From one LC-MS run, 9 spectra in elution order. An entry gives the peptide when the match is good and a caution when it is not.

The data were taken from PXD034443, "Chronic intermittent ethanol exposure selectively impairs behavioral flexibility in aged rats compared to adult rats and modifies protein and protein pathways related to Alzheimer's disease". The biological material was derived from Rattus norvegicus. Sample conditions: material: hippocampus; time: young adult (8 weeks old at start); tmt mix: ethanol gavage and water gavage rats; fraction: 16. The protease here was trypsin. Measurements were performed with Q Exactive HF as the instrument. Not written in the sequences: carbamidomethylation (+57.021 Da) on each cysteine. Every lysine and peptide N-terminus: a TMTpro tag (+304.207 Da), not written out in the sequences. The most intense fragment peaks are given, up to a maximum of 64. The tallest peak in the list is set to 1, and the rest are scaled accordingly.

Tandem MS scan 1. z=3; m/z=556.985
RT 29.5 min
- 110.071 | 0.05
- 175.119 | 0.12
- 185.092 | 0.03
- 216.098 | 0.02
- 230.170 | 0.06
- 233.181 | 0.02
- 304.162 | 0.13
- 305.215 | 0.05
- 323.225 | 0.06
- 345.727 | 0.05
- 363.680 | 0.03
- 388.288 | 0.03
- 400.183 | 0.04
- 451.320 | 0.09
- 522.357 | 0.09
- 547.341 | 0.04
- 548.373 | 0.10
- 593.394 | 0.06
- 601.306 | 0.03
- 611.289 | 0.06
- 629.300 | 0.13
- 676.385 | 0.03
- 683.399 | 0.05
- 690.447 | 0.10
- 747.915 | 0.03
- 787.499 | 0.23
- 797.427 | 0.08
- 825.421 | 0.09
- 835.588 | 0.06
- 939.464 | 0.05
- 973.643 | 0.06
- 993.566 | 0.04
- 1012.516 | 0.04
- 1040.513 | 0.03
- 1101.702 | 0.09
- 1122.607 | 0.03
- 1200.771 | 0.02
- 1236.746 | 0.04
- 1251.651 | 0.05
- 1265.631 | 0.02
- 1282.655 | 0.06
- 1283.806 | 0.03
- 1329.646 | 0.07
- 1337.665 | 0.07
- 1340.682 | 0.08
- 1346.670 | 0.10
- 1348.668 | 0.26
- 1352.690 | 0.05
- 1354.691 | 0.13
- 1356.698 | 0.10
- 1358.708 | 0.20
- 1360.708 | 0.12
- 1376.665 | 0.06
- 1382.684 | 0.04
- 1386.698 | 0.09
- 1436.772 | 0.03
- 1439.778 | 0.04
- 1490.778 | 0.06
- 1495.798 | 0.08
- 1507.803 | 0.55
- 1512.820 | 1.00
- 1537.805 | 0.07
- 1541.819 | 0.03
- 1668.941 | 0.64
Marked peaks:
1668.941  parent
304.162  y(2)
175.119  y(1)
1251.651  y(7)
305.215  intact tag
683.399  b(6)^2+
1236.746  b(5)
993.566  y(5)
547.341  b(2)
1122.607  y(6)
747.915  b(7)^2+
676.385  b(3)
Sequence: IEEQKEER
P(correct): 90%
Elemental formula: C59[13C]14H123N15[15N]4O24 | Explained intensity: 20% | Bond coverage: 6 of 7 | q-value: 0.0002 | Protein match: Misshapen-like kinase 1 (Mink1, F1LP90) | Taxon: Rattus norvegicus | Precursor neutral mass: 1667.933 Da

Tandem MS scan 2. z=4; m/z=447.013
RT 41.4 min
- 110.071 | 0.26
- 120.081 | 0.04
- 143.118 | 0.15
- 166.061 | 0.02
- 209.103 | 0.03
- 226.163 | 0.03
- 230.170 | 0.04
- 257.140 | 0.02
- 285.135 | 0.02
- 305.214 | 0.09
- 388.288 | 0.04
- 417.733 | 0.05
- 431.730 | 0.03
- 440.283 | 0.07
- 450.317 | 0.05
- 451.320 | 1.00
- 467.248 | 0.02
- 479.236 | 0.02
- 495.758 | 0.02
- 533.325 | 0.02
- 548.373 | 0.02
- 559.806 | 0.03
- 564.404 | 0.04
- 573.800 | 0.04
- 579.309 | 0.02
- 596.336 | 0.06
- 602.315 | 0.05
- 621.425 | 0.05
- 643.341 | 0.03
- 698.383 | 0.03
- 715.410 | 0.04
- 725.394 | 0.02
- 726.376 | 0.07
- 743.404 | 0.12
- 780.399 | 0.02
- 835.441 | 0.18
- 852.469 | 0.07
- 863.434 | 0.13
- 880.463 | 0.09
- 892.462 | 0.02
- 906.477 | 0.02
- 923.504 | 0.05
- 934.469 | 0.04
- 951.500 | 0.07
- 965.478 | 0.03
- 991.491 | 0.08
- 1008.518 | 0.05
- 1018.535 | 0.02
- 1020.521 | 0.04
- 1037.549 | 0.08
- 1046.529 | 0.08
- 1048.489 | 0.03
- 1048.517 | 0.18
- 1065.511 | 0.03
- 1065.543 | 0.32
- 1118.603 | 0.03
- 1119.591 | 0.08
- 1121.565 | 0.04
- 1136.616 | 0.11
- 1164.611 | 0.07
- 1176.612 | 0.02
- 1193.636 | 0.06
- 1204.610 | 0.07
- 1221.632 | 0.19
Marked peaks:
451.320  y(1)
1065.543  b(7)
110.071  H immonium
1221.632  b(9)
1048.517  b(7)-NH3
863.434  b(4)-NH3
743.404  b(3)
1136.616  a(8)
305.214  intact tag
880.463  b(4)
991.491  b(6)-NH3
1037.549  a(7)
852.469  a(4)
1204.610  b(9)-NH3
1164.611  b(8)
951.500  b(5)
726.376  b(3)-NH3
596.336  b(2)
1193.636  a(9)
1008.518  b(6)
923.504  a(5)
602.315  b(9)-H2O^2+
621.425  y(3)
934.469  b(5)-NH3
564.404  y(2)
120.081  F immonium
715.410  a(3)
573.800  b(8)-H2O^2+
431.730  b(4)-H2O^2+
209.103  internal-HA
226.163  y(1)^2+
495.758  b(6)-H2O^2+
257.140  internal-FH-CO
285.135  internal-FH
467.248  b(5)-H2O^2+
579.309  b(2)-NH3
725.394  b(3)-H2O
Sequence: QYFHAGGVGLK
P(correct): 99%
Elemental formula: C71[13C]14H131N17[15N]4O20 | Explained intensity: 76% | Bond coverage: 9 of 10 | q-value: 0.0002 | Protein match: Protein unc-13 homolog A (Unc13a, Q62768) | Taxon: Rattus norvegicus | Precursor neutral mass: 1784.023 Da

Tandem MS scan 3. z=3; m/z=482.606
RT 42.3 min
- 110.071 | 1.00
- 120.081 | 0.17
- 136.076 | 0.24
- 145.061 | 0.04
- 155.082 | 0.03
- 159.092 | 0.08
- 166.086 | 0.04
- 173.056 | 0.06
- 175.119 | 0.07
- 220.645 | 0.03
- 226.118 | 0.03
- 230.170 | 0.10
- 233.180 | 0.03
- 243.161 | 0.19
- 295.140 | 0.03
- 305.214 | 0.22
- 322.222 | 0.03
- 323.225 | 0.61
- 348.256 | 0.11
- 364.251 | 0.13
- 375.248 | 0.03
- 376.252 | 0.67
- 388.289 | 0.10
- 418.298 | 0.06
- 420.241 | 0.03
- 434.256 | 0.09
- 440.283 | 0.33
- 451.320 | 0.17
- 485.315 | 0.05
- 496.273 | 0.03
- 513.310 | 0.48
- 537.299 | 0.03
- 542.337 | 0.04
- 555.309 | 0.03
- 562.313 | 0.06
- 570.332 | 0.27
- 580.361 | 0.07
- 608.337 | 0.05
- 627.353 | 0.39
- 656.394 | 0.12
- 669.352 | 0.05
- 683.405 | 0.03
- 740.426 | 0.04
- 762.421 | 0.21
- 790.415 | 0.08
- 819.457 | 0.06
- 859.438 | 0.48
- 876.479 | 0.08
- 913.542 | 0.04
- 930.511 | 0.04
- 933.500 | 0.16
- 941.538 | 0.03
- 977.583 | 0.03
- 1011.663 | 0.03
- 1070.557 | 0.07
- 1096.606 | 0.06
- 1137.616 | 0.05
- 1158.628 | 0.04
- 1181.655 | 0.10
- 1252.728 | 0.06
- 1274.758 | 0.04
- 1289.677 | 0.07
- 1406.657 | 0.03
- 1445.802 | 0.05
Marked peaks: no assignments
Sequence: unknown
Precursor neutral mass: 1444.796 Da

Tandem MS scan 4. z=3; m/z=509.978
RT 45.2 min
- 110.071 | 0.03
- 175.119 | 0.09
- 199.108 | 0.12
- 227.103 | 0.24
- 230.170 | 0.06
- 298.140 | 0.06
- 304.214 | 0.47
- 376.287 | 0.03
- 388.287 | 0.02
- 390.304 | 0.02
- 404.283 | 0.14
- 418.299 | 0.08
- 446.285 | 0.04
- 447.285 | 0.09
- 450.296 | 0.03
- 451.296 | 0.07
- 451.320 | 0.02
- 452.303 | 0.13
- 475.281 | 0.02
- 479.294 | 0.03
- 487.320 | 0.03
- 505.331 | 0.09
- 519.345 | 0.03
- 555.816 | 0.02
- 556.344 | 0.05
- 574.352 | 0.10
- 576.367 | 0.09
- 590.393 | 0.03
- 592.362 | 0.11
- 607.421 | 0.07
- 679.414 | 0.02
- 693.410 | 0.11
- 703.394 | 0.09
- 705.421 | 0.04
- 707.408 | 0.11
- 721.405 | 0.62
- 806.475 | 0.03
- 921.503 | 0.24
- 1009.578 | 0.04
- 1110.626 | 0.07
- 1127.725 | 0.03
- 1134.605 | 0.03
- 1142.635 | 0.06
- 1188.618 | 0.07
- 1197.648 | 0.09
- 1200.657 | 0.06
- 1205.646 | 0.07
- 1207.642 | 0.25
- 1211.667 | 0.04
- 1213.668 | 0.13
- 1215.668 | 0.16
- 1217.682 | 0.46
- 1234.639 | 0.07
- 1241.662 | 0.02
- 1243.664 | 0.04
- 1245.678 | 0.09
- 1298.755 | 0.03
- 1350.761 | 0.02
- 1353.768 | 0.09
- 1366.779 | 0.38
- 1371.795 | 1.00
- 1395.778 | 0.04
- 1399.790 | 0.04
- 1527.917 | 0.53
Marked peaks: no assignments
Sequence: none found
Precursor neutral mass: 1526.912 Da

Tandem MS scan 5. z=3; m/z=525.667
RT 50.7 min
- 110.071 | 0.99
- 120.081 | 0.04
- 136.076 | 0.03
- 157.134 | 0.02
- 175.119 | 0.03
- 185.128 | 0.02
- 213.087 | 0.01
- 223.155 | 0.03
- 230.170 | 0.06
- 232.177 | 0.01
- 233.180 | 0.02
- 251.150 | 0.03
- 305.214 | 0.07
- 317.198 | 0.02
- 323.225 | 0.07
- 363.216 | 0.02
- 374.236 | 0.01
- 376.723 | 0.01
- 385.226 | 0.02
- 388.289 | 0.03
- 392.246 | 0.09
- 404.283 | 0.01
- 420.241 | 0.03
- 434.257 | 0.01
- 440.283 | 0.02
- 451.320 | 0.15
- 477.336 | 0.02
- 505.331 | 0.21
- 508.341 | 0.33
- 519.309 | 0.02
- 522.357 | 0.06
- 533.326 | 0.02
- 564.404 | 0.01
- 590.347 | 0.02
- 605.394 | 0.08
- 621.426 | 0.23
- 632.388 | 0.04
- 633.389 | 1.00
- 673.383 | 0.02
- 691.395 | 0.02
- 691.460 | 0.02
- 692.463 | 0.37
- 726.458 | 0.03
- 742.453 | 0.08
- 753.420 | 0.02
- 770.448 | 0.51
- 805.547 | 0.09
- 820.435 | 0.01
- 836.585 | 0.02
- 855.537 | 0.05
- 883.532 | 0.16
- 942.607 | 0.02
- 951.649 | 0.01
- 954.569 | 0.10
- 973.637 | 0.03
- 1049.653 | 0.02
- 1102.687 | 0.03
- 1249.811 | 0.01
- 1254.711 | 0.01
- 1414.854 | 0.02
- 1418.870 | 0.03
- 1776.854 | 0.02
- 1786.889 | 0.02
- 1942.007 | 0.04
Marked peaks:
633.389  b(3)
110.071  H immonium
770.448  b(4)
692.463  y(4)
508.341  y(2)
621.426  y(3)
505.331  b(2)
883.532  b(5)
451.320  y(1)
954.569  b(6)
392.246  b(1)
805.547  y(5)
742.453  a(4)
605.394  a(3)
305.214  intact tag
855.537  a(5)
251.150  internal-HL
223.155  internal-HL-CO
477.336  a(2)
753.420  b(4)-NH3
942.607  y(6)
157.134  internal-LA-CO
185.128  internal-LA
376.723  b(4)-H2O^2+
Sequence: SIQHLALGK
P(correct): 99%
Elemental formula: C59[13C]14H125N15[15N]4O18 | Explained intensity: 82% | Bond coverage: 8 of 8 | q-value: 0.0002 | Protein match: Capping protein regulator and myosin 1 linker 1 (Carmil1, A0A8I6A2B1) | Taxon: Rattus norvegicus | Precursor neutral mass: 1573.979 Da

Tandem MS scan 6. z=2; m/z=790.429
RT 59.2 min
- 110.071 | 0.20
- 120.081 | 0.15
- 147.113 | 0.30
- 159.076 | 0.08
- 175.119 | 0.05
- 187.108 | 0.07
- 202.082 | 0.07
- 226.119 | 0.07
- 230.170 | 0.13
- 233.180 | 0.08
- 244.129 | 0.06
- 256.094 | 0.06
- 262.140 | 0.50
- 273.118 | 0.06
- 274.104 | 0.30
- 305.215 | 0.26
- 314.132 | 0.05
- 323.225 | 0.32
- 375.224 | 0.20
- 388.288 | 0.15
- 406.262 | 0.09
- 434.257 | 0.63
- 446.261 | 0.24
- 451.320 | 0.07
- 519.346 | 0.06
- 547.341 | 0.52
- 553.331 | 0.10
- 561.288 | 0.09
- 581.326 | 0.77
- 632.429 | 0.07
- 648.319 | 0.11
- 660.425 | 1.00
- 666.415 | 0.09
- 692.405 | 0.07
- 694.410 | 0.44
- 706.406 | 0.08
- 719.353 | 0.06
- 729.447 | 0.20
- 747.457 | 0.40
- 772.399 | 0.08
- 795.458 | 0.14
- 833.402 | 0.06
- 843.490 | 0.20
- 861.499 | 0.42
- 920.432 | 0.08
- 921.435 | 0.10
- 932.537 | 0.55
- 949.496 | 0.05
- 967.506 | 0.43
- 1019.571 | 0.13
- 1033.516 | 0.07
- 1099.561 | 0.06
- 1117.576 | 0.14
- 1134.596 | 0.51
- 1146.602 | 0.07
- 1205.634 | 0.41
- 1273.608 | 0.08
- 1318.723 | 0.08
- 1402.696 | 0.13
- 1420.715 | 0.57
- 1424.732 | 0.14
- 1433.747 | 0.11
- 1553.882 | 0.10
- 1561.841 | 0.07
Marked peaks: no assignments
Sequence: none found
Precursor neutral mass: 1578.843 Da

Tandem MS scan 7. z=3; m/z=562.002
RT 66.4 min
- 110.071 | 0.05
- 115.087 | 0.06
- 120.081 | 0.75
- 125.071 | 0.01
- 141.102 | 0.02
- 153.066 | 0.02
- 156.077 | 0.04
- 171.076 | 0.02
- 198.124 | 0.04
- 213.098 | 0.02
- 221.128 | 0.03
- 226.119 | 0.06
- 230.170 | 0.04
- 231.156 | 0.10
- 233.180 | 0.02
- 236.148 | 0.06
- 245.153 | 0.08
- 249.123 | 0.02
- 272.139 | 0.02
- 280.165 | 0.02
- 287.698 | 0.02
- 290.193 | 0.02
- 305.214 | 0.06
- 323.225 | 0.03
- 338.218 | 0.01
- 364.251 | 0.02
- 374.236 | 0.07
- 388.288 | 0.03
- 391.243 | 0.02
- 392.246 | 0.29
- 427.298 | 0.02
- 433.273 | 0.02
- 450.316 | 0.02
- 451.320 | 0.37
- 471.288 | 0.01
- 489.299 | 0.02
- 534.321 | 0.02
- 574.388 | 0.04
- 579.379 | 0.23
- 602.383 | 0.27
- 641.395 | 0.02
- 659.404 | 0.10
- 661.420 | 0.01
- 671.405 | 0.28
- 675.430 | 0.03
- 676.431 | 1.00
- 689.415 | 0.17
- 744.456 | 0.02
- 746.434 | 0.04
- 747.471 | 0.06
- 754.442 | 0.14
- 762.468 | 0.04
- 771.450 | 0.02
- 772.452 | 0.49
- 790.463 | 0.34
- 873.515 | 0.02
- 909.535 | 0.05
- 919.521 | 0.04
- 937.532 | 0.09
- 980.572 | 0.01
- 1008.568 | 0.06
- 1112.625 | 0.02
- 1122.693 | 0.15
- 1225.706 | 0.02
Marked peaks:
676.431  y(3)
120.081  F immonium
772.452  b(5)-H2O
451.320  y(1)
790.463  b(5)
392.246  b(1)
671.405  b(4)-H2O
602.383  b(3)
579.379  y(2)
689.415  b(4)
659.404  y(3)-NH3
937.532  b(6)
374.236  y(4)^2+
305.214  intact tag
747.471  y(4)
226.119  internal-PQ
1008.568  b(7)
909.535  a(6)
762.468  a(5)
574.388  a(3)
919.521  b(6)-H2O
198.124  internal-PQ-CO
221.128  internal-TF-CO
290.193  y(2)^2+
489.299  b(2)
364.251  a(1)
249.123  internal-TF
980.572  a(7)
661.420  a(4)
471.288  b(2)-H2O
Sequence: SPLSTFAPQK
P(correct): 99%
Elemental formula: C65[13C]14H128N14[15N]4O21 | Explained intensity: 80% | Bond coverage: 9 of 9 | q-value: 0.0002 | Precursor neutral mass: 1682.984 Da

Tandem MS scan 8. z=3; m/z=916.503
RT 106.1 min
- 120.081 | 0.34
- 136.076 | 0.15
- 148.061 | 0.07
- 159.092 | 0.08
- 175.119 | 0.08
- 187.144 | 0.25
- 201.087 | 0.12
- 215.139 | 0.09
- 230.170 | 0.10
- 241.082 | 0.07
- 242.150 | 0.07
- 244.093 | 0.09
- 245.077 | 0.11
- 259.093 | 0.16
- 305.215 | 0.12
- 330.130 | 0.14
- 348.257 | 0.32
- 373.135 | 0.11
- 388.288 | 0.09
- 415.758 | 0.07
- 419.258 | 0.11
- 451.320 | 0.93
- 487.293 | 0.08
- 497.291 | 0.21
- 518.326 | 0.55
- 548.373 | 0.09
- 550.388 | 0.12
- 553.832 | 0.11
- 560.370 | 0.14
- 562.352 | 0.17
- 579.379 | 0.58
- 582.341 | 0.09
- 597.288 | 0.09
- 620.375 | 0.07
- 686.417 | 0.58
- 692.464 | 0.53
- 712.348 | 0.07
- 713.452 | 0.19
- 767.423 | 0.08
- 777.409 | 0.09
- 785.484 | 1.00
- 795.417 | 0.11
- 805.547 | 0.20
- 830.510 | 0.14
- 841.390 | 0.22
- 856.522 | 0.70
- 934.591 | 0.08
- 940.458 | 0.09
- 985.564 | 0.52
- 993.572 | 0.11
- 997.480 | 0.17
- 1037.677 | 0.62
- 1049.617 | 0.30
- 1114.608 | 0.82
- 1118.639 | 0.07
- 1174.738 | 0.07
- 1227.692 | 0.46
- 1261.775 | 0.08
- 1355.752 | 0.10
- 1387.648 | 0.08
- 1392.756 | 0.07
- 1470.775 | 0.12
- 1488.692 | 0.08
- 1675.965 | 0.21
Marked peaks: no assignments
Sequence: unidentified
Precursor neutral mass: 2746.487 Da

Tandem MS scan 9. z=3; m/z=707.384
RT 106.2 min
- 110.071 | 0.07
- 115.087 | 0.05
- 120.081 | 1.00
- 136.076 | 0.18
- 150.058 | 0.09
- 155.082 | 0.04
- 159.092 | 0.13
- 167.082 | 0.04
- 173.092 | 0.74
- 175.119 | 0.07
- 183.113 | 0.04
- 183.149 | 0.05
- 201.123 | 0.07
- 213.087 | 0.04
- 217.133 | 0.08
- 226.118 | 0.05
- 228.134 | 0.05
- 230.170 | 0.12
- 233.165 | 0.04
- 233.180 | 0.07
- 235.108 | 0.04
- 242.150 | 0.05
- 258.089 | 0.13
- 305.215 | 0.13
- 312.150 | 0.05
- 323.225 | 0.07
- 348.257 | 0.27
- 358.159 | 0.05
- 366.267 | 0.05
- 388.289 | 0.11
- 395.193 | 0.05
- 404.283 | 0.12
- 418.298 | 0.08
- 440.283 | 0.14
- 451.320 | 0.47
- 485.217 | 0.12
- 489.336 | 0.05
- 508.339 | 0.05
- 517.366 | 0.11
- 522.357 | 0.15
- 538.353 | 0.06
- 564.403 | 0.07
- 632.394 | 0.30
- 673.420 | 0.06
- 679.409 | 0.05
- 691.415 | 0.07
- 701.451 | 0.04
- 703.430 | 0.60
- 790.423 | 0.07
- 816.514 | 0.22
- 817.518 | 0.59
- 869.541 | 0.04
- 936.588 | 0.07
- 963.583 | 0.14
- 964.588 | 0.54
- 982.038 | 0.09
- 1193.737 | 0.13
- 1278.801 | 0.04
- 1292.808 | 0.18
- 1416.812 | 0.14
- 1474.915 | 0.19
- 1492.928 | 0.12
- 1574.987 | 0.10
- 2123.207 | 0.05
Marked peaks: no assignments
Sequence: no confident match
Precursor neutral mass: 2119.130 Da